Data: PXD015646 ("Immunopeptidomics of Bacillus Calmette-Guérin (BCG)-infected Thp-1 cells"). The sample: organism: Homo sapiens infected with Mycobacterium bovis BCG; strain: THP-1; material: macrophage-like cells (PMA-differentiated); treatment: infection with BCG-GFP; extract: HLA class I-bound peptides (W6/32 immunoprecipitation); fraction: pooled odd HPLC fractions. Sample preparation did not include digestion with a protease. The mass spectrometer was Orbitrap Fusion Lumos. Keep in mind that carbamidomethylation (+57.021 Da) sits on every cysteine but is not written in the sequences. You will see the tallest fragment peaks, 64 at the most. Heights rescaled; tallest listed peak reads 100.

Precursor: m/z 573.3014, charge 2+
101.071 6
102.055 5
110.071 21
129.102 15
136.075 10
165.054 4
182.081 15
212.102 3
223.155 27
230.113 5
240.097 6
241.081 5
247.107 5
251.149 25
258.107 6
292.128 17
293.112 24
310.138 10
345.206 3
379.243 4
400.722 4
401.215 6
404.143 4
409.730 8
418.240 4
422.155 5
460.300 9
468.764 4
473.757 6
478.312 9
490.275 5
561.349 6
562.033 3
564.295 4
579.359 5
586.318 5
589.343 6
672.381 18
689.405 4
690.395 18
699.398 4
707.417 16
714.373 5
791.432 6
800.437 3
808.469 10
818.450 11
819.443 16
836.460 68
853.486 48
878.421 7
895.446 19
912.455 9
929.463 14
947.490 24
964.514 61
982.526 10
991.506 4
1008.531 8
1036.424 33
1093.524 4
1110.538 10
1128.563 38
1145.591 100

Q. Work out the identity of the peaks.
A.
182.081 → y1
310.138 → y2
895.446 → y7
1008.531 → y8
251.149 → b2
379.243 → b3
478.312 → b4
579.359 → b5
707.417 → b6
836.460 → b7
964.514 → b8
292.128 → y2-H2O
293.112 → y2-NH3
422.155 → y3-NH3
878.421 → y7-NH3
991.506 → y8-NH3
460.300 → b4-H2O
561.349 → b5-H2O
689.405 → b6-H2O
690.395 → b6-NH3
345.206 → b6-H2O(2+)
818.450 → b7-H2O
409.730 → b7-H2O(2+)
947.490 → b8-NH3
473.757 → b8-H2O(2+)
223.155 → a2
808.469 → a7
564.295 → prec-H2O(2+)
1145.591 → prec
212.102 → int(TQ-H2O)
230.113 → int(TQ)
240.097 → int(QE-H2O)
258.107 → int(QE)
101.071 → imm. Q
102.055 → imm. E
110.071 → imm. H
136.075 → imm. Y

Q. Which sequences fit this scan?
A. HIKVTQEQY
Assignment confidence: 99%

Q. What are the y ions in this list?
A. y1, y2, y7 and y8.

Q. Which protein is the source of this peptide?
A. E3 ubiquitin-protein ligase CBL (CBL, P22681, Homo sapiens), residues 360 to 368 (not unique: other genes encoding it, 1).

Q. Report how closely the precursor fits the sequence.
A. The error is +0.5 ppm relative to the theoretical m/z of 573.3011.